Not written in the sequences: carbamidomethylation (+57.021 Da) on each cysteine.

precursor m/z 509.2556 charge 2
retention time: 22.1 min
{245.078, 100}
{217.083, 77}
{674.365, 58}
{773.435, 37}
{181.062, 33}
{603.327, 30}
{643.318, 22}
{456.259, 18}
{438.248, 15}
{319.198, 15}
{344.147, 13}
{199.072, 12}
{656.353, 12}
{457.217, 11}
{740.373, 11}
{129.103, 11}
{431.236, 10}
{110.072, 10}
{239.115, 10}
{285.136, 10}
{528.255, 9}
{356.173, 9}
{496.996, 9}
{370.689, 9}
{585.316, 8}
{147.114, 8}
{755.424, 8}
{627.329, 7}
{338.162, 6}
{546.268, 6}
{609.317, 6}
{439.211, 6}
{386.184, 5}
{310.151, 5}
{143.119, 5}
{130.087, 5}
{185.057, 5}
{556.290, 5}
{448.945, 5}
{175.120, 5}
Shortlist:
* DEVAFHTAK: 0.99
Modifications: none; Calculated monoisotopic mass: 1016.4927 Da; Explained intensity: 72%; Bond coverage: 6 of 8; Precursor neutral mass: 1016.497 Da; Residues whose order the peaks leave open: D1-E2, T7-A8
Fragment ions: b2 at 245.078, a2 at 217.083, y6 at 674.365, y7 at 773.435, y5 at 603.327, y4 at 456.259, y4-H2O at 438.248, y3 at 319.198, b3 at 344.147, y6-H2O at 656.353, y1-H2O at 129.103, immonium H at 110.072, int. HT at 239.115, int. FH at 285.136, int. AFH at 356.173, y5-H2O at 585.316, y1 at 147.114, y7-H2O at 755.424, int. FHT at 386.184, int. HTA at 310.151, y1-NH3 at 130.087

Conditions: Origin (species): Homo sapiens. Digested with trypsin. The data were collected using HCD fragmentation.